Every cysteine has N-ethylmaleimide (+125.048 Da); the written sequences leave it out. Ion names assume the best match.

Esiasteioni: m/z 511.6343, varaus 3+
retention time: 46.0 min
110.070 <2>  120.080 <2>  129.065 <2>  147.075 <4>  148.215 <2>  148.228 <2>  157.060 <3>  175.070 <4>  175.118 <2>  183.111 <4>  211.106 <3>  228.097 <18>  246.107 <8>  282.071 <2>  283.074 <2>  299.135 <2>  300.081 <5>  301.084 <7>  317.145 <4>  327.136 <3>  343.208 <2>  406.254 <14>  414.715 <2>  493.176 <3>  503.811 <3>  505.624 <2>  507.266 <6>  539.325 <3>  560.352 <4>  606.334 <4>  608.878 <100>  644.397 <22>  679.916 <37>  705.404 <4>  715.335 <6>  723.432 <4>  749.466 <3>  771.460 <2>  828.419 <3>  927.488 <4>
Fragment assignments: 175.12 y1 | 343.21 y3 | 539.33 y5 | 749.47 y7 | 503.81 y9 2+ | 560.35 y10 2+ | 608.88 y11 2+ | 644.40 y12 2+ | 679.92 y13 2+ | 723.43 y14 2+ | 175.07 b2 | 246.11 b3 | 317.15 b4 | 157.06 b2-H2O | 228.10 b3-H2O | 299.14 b4-H2O | 147.08 a2
Possible sequences:
- SSAAPITRPLPVPAR	0.99
Mods: none
Chemical formula: C68H117N21O19
Calculated monoisotopic mass: 1531.8835 Da
Mass error: -1.6 ppm
Observed mass: 1531.881 Da
Specificity: one end was not made by the enzyme

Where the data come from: Species in the dataset: Yarrowia lipolytica and Rhodotorula toruloides. Conditions of this sample: strain: IFO0880; material: cells; method: label-free data-dependent acquisition, Orbitrap Fusion Lumos. Cleavage enzyme: trypsin. Fragmentation | HCD.